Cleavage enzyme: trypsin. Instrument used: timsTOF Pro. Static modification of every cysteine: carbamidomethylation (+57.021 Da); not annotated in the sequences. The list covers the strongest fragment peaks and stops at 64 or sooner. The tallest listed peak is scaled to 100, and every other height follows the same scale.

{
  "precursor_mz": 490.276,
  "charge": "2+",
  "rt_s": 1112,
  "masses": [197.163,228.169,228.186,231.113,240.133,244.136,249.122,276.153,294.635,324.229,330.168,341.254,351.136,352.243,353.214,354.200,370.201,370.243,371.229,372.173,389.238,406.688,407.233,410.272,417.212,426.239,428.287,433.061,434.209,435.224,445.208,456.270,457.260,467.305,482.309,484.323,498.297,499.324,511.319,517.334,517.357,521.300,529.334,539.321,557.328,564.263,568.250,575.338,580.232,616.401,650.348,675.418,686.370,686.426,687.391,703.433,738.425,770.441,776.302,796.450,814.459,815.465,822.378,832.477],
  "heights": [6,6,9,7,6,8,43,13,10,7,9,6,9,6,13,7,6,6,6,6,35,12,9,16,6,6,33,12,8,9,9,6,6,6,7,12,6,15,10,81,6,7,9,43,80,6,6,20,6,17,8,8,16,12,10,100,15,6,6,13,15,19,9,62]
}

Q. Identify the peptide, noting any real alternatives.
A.
  FESVKLEK 0.99

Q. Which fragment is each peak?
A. internal VK = 228.17, a(2) = 249.12, y(2) = 276.15, internal VKL = 341.25, y(3)-18 = 371.23, y(3) = 389.24, internal SVKL = 428.29, b(4)-18 = 445.21, y(4)-18 = 499.32, y(4) = 517.33, y(5) = 616.40, y(6) = 703.43, y(7)-18 = 814.46, y(7) = 832.48

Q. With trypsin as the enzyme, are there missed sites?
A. 1, namely after K5.

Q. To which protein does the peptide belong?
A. Vitellogenin (LOC100136426, A0A1S3P927, Salmo salar), residues 1574 to 1581; it is shared, with other genes numbering 2.

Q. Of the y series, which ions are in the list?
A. y2, y3, y4, y5, y6 and y7.